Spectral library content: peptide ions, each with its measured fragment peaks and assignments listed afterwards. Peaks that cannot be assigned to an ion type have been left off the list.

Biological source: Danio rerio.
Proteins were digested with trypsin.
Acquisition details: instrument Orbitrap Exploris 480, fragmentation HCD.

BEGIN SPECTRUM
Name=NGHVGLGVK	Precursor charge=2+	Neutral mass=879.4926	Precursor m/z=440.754
MZ  RelativeIntensity  ion
110.071  915  imm H
129.102  999  y1-H2O
130.086  530  y1-NH3
147.113  760  y1
195.088  178  int(GH)
237.135  106  int(HV)
291.120  144  b3-H2O
292.104  126  b3-NH3
303.204  140  y3
309.131  389  b3
355.222  571  y7²⁺
383.732  249  y8²⁺
408.199  119  b4
432.244  227  parent-NH3²⁺
473.309  535  y5
572.377  683  y6
617.319  110  b7-H2O
618.298  138  b7-NH3
635.327  394  b7
709.438  152  y7
734.396  102  b8
END SPECTRUM
Match probability: 99%

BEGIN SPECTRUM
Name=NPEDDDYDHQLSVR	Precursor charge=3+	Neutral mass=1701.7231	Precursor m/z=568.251
MZ  RelativeIntensity  ion
110.072  999  imm H
136.076  592  imm Y
175.120  346  y1
195.077  339  b2-NH3
361.220  373  y3
370.219  433  y6²⁺
474.303  711  y4
509.260  451  y8²⁺
530.235  528  y13³⁺
602.365  775  y5
624.290  583  y10²⁺
681.798  725  y11²⁺
737.318  404  y12-H2O²⁺
739.423  372  y6
746.322  350  y12²⁺
746.822  359  y12²⁺ 13C
END SPECTRUM
Match probability: 99%

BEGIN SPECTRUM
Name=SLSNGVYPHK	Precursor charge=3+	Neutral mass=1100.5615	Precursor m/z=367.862
MZ  RelativeIntensity  ion
110.071  212  imm H
129.102  362  y1-H2O
130.087  143  y1-NH3
136.076  761  imm Y
147.113  295  y1
173.129  999  a2
183.113  84  b2-H2O
201.124  271  b2
259.106  124  int(SNG)
266.160  94  y2-H2O
284.173  247  y2
381.226  339  y3
544.287  215  y4
700.378  196  y6
END SPECTRUM
Match probability: 99%

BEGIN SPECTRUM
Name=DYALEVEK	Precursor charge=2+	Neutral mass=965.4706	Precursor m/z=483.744
MZ  RelativeIntensity  ion
129.102  365  y1-H2O
130.086  213  y1-NH3
136.076  234  imm Y
147.113  687  y1
157.134  54  int(AL-CO)
185.129  89  int(AL)
201.123  89  int(EV-CO)
215.140  34  int(LE-CO)
229.120  45  int(EV)
243.134  46  int(LE)
251.103  999  a2
258.145  73  y2-H2O
276.157  107  y2
279.098  184  b2
314.174  138  int(ALE)
350.134  46  b3
375.224  121  y3
486.257  74  y4-H2O
504.269  88  y4
617.352  210  y5
688.388  545  y6
END SPECTRUM
Match probability: 99%

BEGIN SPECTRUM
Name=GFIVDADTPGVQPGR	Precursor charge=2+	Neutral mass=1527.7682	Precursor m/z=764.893
MZ  RelativeIntensity  ion
120.081  192  imm F
177.103  217  a2
205.098  282  b2
318.182  519  b3
329.194  338  y3
457.252  138  y4
710.394  959  y7
811.441  551  y8
926.467  448  y9
997.505  328  y10
1094.534  87  y11-H2O
1112.538  999  y11
1211.590  493  y12
END SPECTRUM
Match probability: 99%

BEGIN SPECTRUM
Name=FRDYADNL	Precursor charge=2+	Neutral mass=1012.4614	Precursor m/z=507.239
MZ  RelativeIntensity  ion
120.081  228  imm F
132.102  243  y1
136.076  355  imm Y
419.203  176  b3
582.269  426  b4
625.311  183  a5
653.305  436  b5
768.331  999  b6
865.346  146  b7-NH3
882.374  419  b7
END SPECTRUM
Match probability: 98%